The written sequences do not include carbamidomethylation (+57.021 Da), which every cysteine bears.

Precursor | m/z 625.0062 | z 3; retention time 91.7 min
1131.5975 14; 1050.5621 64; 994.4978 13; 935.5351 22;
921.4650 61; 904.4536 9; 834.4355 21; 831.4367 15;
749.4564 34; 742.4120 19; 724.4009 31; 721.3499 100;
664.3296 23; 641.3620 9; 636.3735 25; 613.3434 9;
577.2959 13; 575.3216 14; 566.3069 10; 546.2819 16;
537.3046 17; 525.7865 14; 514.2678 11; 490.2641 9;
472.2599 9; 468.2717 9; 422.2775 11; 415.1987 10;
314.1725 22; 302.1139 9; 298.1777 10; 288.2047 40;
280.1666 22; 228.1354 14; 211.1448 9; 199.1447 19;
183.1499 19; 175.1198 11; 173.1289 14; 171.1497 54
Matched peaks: 175.1198 (y1 +R), 288.2047 (y2 +L), 490.2641 (y4 +SD), 577.2959 (y5 +S), 664.3296 (y6 +S), 721.3499 (y7 +G), 834.4355 (y8 +L), 921.4650 (y9 +S), 1131.5975 (y11 +PI), 566.3069 (y11++), 228.1354 (b2 +VQ), 641.3620 (b7), 742.4120 (b8 +T), 724.4009 (b8-H2O), 183.1499 (internal-PI-CO), 211.1448 (internal-PI), 280.1666 (internal-PIS-H2O), 298.1777 (internal-PIS)
Sequence: VQGVSGLTPISLGSSSDLR - 99%
Mods: none | Mass error: +0.8 ppm | Explained intensity: 51% | Bonds covered: 11 of 18 | Source protein: Serine protease PepD (pepD, O53896) | Protein positions: 242-260 | Protein's organism: Mycobacterium tuberculosis | Residues whose order the peaks leave open: V1-Q2, G3-L7, P9-I10, S16-D17
Probable second peptide in the scan: VVDWLVDKFK (2+, m/z 624.85): 199.1447 (b2), 314.1725 (b3), 422.2775 (y3), 537.3046 (y4), 636.3735 (y5), 749.4564 (y6), 935.5351 (y7), 1050.5621 (y8)

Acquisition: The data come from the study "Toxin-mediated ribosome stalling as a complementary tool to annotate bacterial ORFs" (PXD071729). The sample was prepared from Mycobacterium tuberculosis H37Rv. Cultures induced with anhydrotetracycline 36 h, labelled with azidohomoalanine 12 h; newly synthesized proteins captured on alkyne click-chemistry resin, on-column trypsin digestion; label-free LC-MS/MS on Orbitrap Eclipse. The peptides come from proteins digested with trypsin. Which instrument? Orbitrap Eclipse.